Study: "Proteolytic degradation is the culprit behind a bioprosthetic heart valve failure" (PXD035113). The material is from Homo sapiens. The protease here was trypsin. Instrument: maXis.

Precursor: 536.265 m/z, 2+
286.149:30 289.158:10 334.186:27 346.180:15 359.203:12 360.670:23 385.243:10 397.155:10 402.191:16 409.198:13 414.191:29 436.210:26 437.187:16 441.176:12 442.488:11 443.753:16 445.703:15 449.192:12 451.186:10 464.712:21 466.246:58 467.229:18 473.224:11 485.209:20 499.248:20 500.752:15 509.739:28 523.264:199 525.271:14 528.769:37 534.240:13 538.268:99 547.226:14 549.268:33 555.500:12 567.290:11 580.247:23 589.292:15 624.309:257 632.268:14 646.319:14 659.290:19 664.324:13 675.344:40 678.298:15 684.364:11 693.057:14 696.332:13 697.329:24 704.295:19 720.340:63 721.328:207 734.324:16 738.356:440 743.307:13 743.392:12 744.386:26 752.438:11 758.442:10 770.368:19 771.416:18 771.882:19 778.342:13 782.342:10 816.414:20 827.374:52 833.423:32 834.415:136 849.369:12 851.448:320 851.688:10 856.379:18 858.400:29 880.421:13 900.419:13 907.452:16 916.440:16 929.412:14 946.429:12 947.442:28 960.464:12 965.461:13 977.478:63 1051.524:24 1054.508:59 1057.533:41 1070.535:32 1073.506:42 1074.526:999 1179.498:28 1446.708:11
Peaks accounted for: 466.246 (y3 +YQR), 523.264 (y4 +G), 624.309 (y5 +T), 738.356 (y6 +N), 851.448 (y7 +L), 549.268 (b5), 286.149 (y2-NH3), 720.340 (y6-H2O), 721.328 (y6-NH3), 360.670 (y6-H2O^2+), 833.423 (y7-H2O), 834.415 (y7-NH3), 499.248 (y8-NH3^2+)
Suggested sequence: GYLNTGYQR [99%]
Modifications: none
Calculated mass: 1070.5145 Da
Backbone bonds with an ion: 5 of 8
Source protein: Alpha-2-macroglobulin (A2M, P01023)
Location: 1006-1014
Neutral mass: 1070.515 Da
Specificity: one end was not made by the enzyme
Order not fixed by the main ion series: G1-Y2, Y7-R9